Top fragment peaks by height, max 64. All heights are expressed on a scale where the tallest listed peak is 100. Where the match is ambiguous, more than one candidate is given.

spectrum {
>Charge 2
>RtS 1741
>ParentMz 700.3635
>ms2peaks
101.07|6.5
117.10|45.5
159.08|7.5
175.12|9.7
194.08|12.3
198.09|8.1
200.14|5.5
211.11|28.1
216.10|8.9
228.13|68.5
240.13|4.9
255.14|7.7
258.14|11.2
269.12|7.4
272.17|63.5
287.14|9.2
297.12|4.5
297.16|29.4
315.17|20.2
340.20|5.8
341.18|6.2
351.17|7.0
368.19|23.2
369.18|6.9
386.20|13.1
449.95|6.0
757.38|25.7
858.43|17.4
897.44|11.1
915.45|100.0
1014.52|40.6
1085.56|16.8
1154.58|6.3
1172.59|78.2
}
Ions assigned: y1 175.12; y2 272.17; y7 757.38; y8 858.43; y9 915.45; y10 1014.52; y11 1085.56; y12 1172.59; b2 228.13; b3 315.17; b4 386.20; y2-NH3 255.14; y9-H2O 897.44; y12-H2O 1154.58; b2-NH3 211.11; b3-H2O 297.16; b4-H2O 368.19; b4-NH3 369.18; a2 200.14; internal SA 159.08; internal QS-H2O 198.09; internal QS 216.10; internal SAV-H2O 240.13; internal SAV 258.14; internal QSA-H2O 269.12; internal QSA 287.14; imm. Q 101.07
Potential peptides:
* VQSAVGTGPTTEPR: 99%
PTMs: none; Chemical formula: C58H98N18O22; Mass error: +1.5 ppm; Cleavages seen: 8 of 13; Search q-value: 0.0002; Order not shown by the fragments: V1-Q2, G8-E12

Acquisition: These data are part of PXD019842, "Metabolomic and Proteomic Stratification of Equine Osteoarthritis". Sample species: Equus caballus. Recorded for this sample: material: synovial fluid; extract: ProteoMiner depleted. Enzyme used for proteolysis: trypsin. Acquired on Q Exactive.